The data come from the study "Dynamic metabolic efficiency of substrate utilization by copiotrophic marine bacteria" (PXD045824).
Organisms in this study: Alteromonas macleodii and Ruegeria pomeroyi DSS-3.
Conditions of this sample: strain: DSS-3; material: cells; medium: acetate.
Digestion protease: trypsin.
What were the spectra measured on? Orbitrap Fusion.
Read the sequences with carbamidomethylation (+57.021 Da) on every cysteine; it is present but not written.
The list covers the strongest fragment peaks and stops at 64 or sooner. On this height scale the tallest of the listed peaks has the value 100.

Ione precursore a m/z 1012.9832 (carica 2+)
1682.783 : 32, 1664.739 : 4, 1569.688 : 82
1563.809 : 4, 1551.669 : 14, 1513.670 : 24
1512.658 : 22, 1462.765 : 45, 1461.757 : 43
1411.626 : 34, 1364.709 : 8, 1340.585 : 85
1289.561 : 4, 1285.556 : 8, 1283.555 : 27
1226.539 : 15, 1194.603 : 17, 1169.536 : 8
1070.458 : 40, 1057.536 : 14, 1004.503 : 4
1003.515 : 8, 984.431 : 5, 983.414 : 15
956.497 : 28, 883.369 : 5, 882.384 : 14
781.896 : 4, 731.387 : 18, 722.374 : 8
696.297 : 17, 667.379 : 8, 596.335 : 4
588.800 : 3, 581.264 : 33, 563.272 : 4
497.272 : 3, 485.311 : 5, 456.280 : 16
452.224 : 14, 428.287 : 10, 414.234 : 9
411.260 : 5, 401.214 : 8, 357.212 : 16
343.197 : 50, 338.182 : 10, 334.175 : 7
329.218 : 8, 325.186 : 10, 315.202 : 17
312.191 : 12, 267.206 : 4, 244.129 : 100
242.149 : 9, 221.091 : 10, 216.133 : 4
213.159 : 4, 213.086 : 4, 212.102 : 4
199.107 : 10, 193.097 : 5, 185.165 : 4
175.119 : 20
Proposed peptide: SGVVLGTAGGGVSTWDENYR - almost certain
Formula: C87H133N25O31
Matched intensity: 68%
Cleavages seen: 17 of 19
Protein match: Nodulation protein E (SPO1932, Q5LS38)
Position in protein: 99-118
Protein's organism: Ruegeria pomeroyi
Observed mass: 2023.952 Da
Order taken from the database: S1-V3
Identified fragments:
y1 175.119
int(VL-CO) 185.165
int(VL) 213.159
a3 216.133
b3 244.129
a4 315.202
b4-H2O 325.186
y2 338.182
b4 343.197
a5 428.287
y3 452.224
b5 456.280
y4 581.264
b7-H2O 596.335
b8-H2O 667.379
y5 696.297
y6 882.384
y7 983.414
y8 1070.458
y9 1169.536
y10 1226.539
y11 1283.555
y12 1340.585
y13 1411.626
y14 1512.658
y14 M+1 1513.670
y15-H2O 1551.669
y15 1569.688
y16-H2O 1664.739
y16 1682.783
Likely also present: GYIQTPGIHTPEQVAAWR (2+), giving b2 221.091, b3 334.175, y8 956.497, y9 1057.536, y10 1194.603, y12 1364.709, y13 1461.757